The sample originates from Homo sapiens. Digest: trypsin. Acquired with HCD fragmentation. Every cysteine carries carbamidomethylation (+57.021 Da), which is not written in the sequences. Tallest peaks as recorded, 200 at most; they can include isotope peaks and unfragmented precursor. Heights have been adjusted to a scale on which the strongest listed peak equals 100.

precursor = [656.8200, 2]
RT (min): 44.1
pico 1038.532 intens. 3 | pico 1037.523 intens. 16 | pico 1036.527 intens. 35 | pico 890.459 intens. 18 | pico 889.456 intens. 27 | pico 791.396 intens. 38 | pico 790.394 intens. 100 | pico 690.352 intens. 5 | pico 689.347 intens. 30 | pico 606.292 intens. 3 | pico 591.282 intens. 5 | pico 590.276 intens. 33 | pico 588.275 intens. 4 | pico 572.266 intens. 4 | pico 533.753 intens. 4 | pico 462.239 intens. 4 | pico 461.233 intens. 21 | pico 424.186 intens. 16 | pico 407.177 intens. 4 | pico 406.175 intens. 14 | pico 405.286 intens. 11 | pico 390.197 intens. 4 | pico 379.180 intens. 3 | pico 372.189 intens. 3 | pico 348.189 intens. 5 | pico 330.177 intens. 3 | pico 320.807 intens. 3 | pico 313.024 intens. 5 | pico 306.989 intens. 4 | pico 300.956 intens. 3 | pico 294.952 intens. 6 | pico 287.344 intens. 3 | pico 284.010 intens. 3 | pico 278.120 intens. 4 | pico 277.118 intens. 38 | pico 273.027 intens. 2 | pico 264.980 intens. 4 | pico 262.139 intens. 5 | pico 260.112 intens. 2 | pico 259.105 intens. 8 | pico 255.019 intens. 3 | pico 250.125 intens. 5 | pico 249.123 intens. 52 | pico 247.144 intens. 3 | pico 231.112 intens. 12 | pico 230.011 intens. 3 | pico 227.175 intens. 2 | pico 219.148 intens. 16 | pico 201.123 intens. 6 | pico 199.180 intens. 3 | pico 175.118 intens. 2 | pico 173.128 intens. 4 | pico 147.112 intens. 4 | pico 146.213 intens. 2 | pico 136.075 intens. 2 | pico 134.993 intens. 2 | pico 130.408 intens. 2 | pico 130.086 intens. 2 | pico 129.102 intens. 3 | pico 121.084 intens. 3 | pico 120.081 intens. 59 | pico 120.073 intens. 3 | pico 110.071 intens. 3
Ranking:
- EFFVTVEAQDK (firm, 99%)
PTMs: none; Chemical formula: C60H89N13O20; Monoisotopic mass: 1311.6347 Da; Cleavages seen: 9 of 10; From protein: Protocadherin alpha-C2 (PCDHAC2, Q9Y5I4); Residues: 544-554; Observed mass: 1311.625 Da; Residues whose order the peaks leave open: E1-F2
Matched peaks:
m/z 790.39: y7
m/z 120.08: immonium F
m/z 249.12: a2
m/z 791.40: y7 13C
m/z 277.12: b2
m/z 1036.53: y9
m/z 590.28: y5
m/z 689.35: y6
m/z 889.46: y8
m/z 461.23: y4
m/z 890.46: y8 13C
m/z 219.15: int. FV-CO
m/z 424.19: b3
m/z 1037.52: y9 13C
m/z 406.18: b3-H2O
m/z 259.11: b2-H2O
m/z 201.12: int. VT
m/z 690.35: y6 13C
m/z 348.19: int. FVT
m/z 250.13: a2 13C
m/z 591.28: y5 13C
m/z 262.14: y2
m/z 407.18: b3-H2O 13C
m/z 147.11: y1
m/z 390.20: y3
m/z 173.13: int. VT-CO
m/z 462.24: y4 13C
m/z 572.27: y5-H2O
m/z 278.12: b2 13C
m/z 372.19: y3-H2O
m/z 1038.53: y9 13C2
m/z 129.10: y1-H2O
m/z 606.29: b5-H2O
m/z 121.08: immonium F 13C
m/z 247.14: int. FV
m/z 130.09: y1-NH3
m/z 260.11: b2-H2O 13C